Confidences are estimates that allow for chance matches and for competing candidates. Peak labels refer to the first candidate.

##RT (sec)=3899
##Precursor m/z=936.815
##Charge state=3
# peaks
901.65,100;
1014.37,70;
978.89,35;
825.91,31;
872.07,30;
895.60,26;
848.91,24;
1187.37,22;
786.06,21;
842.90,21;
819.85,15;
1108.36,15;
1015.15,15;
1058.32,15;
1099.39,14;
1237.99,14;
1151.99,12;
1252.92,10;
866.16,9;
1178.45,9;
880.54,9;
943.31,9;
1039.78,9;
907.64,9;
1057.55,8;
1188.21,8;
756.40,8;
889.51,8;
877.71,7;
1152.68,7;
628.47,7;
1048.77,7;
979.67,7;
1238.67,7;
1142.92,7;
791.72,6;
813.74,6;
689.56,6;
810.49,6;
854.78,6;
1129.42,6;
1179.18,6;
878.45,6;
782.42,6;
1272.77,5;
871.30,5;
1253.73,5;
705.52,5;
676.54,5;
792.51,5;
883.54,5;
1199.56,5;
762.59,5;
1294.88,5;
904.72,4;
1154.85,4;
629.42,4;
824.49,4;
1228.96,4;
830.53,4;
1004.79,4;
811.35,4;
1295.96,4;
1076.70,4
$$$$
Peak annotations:
  782.42 y9+
  689.56 b4+
  943.31 b11++
  978.89 b12++ +A
  1014.37 b13++ +A
  1057.55 b14++ +S
  1108.36 b15++ +T
  1151.99 b16++ +S
  1187.37 b17++ +A
  1237.99 b18++ +T
Candidate: (itraq8)-ATIVSVEDW(diox)DK(itraq8)AASTSATSSAA
Assignment confidence: very low
Alternative assignments: none
Measured neutral mass: 2807.423 Da

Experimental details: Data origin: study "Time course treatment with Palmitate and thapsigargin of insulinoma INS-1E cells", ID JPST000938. Species: Rattus rattus. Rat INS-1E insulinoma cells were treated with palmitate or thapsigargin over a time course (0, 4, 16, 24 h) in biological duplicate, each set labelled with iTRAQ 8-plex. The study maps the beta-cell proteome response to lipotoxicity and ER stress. Sample details: material: INS-1E insulinoma cells; strain: INS-1E. enzyme=trypsin. Setup: LTQ Orbitrap Velos, CID. Expect fragment mass errors of up to 0.5 m/z.